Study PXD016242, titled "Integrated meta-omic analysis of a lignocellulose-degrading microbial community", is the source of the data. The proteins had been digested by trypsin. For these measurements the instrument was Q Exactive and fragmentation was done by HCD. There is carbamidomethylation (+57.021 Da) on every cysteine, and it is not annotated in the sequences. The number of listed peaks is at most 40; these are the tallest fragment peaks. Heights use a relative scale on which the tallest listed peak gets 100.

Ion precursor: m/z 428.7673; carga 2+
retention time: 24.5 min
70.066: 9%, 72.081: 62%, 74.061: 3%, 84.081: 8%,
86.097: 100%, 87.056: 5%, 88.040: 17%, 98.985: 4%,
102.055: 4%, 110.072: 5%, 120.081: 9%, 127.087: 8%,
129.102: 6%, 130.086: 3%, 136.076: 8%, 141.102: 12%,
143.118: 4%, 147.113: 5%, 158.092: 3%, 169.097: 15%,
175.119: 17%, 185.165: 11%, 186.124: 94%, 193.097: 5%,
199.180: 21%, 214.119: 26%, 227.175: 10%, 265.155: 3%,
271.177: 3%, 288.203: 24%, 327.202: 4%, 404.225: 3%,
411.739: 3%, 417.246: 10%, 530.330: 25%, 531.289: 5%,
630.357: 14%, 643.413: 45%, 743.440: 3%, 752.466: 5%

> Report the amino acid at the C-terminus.
Arginine [R].

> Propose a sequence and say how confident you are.
NVIIEIR - very high

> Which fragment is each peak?
* 86.097 = immonium L/I
* 186.124 = a2
* 72.081 = immonium V
* 643.413 = y5
* 214.119 = b2
* 530.330 = y4
* 288.203 = y2
* 199.180 = internal II-CO
* 175.119 = y1
* 227.175 = internal II
* 417.246 = y3
* 87.056 = a1
* 327.202 = b3
* 102.055 = immonium E
* 271.177 = y2-NH3
* 158.092 = y1-NH3

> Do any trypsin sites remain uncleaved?
There are none.